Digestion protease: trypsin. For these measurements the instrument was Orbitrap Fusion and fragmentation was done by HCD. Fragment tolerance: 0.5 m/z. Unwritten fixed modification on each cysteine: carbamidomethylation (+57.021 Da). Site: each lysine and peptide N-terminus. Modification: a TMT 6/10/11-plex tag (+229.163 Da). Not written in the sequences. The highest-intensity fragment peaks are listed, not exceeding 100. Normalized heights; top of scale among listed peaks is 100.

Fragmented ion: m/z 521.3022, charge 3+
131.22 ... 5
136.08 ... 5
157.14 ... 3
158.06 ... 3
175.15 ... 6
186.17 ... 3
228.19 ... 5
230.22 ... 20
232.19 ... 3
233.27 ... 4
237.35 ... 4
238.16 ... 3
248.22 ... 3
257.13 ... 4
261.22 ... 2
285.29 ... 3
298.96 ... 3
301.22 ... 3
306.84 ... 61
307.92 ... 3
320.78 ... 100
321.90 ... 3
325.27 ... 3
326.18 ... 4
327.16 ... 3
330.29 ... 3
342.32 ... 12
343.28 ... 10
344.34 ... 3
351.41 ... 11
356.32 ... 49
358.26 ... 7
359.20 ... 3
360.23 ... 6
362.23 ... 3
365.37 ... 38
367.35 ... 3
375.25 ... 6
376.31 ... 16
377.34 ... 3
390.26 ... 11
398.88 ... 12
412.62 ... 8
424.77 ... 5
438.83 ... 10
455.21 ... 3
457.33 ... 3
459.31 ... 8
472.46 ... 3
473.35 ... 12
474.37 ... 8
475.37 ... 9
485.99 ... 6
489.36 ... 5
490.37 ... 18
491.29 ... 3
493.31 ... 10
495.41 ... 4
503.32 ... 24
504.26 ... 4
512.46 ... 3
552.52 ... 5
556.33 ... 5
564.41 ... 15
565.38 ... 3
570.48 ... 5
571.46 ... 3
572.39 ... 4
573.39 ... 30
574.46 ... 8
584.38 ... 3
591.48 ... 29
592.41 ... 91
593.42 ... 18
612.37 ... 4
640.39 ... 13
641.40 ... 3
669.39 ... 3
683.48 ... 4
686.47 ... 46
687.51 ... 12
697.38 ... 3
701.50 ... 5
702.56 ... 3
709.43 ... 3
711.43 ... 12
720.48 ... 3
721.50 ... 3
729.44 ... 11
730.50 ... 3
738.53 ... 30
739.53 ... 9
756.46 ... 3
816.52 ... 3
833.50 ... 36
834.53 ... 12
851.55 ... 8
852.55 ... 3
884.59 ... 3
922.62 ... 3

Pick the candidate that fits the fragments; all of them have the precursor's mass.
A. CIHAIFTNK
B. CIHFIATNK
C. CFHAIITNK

Pick A, CIHAIFTNK.

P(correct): 0.99
Assigned peaks: b3^2+ (320.78); b4^2+ (356.32); a1 (362.23); y1 (376.31); y1 isotope (377.34); b1 (390.26); y2-NH3 (473.35); a2 (475.37); y2 (490.37); y2 isotope (491.29); b2 (503.32); b2 isotope (504.26); y3-H2O (573.39); y3 (591.48); a3 (612.37); b3 (640.39); b3 isotope (641.40); b4 (711.43); y4 (738.53); y4 isotope (739.53); y5 (851.55); y5 isotope (852.55); y6 (922.62)